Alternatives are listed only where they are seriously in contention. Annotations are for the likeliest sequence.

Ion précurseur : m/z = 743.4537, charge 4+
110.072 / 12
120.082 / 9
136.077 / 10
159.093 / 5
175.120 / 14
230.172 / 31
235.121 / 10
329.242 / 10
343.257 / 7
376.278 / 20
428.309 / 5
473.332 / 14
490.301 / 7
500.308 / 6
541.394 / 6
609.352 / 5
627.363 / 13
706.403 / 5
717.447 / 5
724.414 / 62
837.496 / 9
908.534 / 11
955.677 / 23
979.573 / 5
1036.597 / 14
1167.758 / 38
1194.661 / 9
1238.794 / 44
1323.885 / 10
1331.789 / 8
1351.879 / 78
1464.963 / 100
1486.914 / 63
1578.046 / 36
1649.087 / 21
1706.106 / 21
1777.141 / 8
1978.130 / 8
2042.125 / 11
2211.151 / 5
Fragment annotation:
y1 +R	175.120
y4 +TTL	490.301
y5 +H	627.363
y6 +P	724.414
y7 +L	837.496
y8 +A	908.534
y9 +A	979.573
y10 +G	1036.597
y12 +GT	1194.661
b1 +[+229.1629]-L	343.257
b5	955.677
b7 +PD	1167.758
b8 +A	1238.794
b9 +I	1351.879
b10 +L	1464.963
b11 +I	1578.046
b12 +A	1649.087
b13 +G	1706.106
b14 +A	1777.141
y5-H2O	609.352
y6-H2O	706.403
a9	1323.885
int. PH	235.121
imm(H)	110.072
intact tag	230.172
Top candidate: [+229.1629]-LIAAK[+229.1629]PDAILIAGAGTGAALPHTTLR (almost certain, 99%)
Elemental formula: C129[13C]8H234N34[15N]2O36 | Bonds covered: 18 of 25 | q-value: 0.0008 | Species: Cupriavidus necator | Order not fixed by the main ion series: I2-K5, P6-D7, G15-T16, T23-L25

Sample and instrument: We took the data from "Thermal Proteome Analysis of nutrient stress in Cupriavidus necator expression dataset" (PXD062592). In terms of species, the sample is from Cupriavidus necator H16. Cells lysed in urea or heated over a 30–100 °C gradient then lysed; tryptic digestion, TMT-10plex labelling for thermal profiling; nano-LC C18, 300 min gradient; Q Exactive positive mode, top-12 DDA HCD; MaxQuant search. Recorded for this sample: strain: H16; material: cells. Protein cleavage by trypsin. MS/MS acquired on Q Exactive. Peaks come from MaxQuant's processed lists, in which most multiply charged fragments are given as 1+.